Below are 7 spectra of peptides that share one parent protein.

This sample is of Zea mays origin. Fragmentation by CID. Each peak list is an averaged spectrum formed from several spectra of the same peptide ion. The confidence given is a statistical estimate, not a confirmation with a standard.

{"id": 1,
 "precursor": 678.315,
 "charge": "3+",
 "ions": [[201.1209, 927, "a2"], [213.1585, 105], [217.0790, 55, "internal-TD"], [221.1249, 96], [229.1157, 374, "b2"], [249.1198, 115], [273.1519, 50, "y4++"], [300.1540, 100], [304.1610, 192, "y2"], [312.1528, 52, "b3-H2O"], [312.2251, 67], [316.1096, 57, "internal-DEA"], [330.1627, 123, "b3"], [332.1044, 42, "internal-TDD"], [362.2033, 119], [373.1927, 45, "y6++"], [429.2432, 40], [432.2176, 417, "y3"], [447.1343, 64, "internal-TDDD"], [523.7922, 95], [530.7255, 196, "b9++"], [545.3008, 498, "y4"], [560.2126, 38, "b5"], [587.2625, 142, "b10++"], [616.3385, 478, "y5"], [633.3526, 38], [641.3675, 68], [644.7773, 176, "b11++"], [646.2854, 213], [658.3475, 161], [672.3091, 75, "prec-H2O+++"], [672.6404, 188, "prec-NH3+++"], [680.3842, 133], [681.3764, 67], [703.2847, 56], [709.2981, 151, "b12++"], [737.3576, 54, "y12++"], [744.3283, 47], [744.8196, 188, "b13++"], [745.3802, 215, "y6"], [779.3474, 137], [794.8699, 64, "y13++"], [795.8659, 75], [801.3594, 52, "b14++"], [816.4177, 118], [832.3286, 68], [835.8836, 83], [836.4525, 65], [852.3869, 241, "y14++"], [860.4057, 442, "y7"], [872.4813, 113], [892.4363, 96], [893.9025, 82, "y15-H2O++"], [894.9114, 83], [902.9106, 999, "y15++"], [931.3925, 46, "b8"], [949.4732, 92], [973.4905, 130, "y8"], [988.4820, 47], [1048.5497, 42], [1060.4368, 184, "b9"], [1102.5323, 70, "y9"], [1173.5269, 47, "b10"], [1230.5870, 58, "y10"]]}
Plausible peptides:
1. DITDDDKQELDEALQRE [very strong, 99%]

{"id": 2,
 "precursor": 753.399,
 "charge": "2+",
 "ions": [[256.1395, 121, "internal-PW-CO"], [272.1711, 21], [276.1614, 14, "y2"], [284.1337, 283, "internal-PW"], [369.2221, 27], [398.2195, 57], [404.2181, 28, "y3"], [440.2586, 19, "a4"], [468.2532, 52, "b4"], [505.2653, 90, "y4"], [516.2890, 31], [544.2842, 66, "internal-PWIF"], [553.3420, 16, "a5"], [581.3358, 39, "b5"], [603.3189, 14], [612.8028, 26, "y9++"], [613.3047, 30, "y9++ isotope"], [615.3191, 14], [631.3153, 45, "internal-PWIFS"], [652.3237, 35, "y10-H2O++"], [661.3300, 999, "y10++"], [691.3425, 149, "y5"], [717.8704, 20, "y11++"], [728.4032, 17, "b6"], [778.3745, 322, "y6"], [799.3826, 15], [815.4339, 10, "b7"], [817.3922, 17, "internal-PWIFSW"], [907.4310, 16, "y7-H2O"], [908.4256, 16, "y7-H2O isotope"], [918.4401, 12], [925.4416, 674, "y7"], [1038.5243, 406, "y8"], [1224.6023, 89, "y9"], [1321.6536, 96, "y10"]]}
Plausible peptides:
1. AIPWIFSWTQTR [very strong, 99%]

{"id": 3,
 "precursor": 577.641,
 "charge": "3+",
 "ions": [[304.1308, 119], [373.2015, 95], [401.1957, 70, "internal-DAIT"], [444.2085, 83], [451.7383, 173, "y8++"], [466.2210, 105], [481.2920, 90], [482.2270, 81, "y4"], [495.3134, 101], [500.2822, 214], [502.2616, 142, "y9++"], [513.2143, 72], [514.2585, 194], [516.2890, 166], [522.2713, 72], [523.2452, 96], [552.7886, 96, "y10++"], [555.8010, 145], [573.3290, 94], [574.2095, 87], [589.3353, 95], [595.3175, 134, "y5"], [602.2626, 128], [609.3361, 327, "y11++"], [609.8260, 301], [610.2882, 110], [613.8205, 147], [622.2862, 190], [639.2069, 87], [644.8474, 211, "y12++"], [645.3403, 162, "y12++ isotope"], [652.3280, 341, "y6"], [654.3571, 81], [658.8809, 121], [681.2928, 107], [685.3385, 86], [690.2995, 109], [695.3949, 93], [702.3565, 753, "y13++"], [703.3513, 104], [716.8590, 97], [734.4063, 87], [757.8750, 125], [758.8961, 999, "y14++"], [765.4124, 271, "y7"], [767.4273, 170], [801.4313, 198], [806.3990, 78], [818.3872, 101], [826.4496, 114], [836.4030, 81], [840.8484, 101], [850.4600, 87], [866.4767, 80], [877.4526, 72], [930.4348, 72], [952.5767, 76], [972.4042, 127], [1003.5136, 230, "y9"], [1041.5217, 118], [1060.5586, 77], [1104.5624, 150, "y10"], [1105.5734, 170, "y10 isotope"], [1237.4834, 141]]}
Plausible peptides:
1. DVIDAITTHLGIGSYR [very strong, 99%]

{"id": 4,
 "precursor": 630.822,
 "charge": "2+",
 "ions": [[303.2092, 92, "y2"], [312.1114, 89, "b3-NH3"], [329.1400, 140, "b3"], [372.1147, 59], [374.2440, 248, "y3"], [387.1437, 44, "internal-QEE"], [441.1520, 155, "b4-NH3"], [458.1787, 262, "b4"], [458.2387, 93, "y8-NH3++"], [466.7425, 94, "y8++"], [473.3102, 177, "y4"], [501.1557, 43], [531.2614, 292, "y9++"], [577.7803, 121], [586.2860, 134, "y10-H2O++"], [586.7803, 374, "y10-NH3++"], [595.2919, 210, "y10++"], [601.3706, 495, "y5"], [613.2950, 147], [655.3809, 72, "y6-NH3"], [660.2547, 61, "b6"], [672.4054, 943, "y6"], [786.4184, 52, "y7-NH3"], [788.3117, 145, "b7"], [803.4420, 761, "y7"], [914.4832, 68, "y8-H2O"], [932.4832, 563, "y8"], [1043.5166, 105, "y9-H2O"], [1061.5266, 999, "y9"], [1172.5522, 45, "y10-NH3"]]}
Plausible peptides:
1. AQEEMAQVAKR [very strong, 99%]

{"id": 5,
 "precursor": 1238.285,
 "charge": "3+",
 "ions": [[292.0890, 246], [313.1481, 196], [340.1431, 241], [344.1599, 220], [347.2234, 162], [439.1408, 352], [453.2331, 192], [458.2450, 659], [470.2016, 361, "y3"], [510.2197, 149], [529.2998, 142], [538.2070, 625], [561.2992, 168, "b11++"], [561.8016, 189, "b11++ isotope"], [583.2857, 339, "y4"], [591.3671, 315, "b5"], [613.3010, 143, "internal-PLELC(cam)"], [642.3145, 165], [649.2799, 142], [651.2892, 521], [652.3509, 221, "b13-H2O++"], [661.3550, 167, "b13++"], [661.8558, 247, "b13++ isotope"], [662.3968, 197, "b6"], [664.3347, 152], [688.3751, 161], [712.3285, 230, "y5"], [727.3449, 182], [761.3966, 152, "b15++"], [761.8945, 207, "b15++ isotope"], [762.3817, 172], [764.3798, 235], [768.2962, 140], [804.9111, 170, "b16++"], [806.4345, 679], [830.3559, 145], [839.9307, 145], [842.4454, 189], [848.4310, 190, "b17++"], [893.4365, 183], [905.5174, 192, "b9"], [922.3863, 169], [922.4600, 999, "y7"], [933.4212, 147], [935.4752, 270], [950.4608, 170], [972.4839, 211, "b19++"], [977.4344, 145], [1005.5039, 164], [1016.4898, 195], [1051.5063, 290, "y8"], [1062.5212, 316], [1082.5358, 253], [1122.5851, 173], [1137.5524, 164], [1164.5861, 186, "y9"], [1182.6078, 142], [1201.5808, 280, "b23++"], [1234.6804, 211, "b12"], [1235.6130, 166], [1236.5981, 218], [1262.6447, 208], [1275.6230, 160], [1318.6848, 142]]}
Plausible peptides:
1. ARHLLASGVSEISAESSFTSIEEFLEPLELC(cam)YK [very strong, 99%]

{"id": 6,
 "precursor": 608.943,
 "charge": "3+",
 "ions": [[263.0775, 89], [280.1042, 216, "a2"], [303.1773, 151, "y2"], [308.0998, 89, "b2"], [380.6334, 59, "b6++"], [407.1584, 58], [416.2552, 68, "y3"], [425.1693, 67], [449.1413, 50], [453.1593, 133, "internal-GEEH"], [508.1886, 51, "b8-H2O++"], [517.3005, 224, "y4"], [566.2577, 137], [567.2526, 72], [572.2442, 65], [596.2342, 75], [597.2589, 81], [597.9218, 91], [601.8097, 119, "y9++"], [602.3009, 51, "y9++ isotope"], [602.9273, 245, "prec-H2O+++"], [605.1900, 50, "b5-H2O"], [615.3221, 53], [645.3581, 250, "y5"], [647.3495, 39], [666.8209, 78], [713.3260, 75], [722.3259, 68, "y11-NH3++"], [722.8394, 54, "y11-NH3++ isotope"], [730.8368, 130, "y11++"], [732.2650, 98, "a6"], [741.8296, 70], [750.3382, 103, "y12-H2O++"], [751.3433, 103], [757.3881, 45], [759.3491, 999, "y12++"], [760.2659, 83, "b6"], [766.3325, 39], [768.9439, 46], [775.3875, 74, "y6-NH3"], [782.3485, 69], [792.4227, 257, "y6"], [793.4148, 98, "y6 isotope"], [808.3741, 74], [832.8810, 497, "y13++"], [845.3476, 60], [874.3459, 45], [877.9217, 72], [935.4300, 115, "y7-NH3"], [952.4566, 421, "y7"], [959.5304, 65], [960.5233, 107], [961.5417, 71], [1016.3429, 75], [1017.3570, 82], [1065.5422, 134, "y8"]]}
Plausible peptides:
1. C(cam)FGEEHLC(cam)FQTLQR [very strong, 99%]

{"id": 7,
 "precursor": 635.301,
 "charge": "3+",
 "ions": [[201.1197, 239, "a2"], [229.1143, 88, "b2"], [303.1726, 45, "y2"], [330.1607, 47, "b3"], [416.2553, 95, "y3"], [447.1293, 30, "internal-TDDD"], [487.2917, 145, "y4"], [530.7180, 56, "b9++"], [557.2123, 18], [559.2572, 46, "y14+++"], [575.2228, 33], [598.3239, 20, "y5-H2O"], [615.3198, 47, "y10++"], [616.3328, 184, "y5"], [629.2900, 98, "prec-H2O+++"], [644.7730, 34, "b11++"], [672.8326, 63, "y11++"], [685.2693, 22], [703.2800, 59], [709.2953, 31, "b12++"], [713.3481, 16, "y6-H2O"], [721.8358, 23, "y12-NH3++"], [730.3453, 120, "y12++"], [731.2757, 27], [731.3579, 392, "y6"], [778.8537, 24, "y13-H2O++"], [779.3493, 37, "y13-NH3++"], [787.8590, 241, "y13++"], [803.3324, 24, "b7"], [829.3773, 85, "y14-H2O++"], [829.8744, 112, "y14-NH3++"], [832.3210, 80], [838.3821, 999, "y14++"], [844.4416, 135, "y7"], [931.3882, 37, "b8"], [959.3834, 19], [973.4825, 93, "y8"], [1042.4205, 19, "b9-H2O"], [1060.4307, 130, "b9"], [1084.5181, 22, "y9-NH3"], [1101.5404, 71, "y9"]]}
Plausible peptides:
1. DITDDDKQELDEALQR [very strong, 99%]

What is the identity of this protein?
Phosphoenolpyruvate carboxylase 1 (PEP1, P04711).

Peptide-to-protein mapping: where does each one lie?
DITDDDKQELDEALQR (204-219), DITDDDKQELDEALQRE (204-220), ARHLLASGVSEISAESSFTSIEEFLEPLELCYK (389-421), DVIDAITTHLGIGSYR (464-479), AQEEMAQVAKR (620-630), CFGEEHLCFQTLQR (680-693), AIPWIFSWTQTR (774-785).

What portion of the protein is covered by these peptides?
The sequence coverage is 103 of 970 residues, equal to 11%.